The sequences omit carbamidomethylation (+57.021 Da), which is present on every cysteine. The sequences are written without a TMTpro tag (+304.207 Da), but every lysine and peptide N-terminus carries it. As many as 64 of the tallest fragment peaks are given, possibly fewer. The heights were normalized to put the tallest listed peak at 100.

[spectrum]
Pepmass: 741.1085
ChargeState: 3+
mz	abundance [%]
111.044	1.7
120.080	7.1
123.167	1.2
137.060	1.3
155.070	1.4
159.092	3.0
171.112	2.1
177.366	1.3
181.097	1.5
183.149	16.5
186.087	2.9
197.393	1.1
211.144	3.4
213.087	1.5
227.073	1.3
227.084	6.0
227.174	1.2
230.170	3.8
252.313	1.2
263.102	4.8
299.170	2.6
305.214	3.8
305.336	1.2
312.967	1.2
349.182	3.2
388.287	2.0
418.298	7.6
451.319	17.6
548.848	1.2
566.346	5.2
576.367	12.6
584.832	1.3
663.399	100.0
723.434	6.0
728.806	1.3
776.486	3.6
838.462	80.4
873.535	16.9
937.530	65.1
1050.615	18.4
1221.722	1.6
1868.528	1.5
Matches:
  LSAFDVILGQPIPDK, probability 99%
Mods: only the fixed ones
Formula: C91[13C]14H171N19[15N]4O28
Monoisotopic mass: 2220.3015 Da
Measured neutral mass: 2220.304 Da
Explained peaks: 120.080 is imm. F, 171.112 is int(LG), 183.149 is int(PI-CO), 186.087 is int(GQ), 211.144 is int(PI), 213.087 is int(PD), 227.174 is int(IL), 263.102 is int(FD), 299.170 is int(LGQ), 305.214 is cleaved tag, 418.298 is b1, 451.319 is y1, 566.346 is y2, 576.367 is b3, 663.399 is y3, 723.434 is b4, 776.486 is y4, 838.462 is b5, 873.535 is y5, 937.530 is b6, 1050.615 is b7

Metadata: The proteins were cleaved with trypsin. Mass spectrometer used: Orbitrap Exploris 480. Fragments with a clear isotope pattern were recalculated as singly charged ions.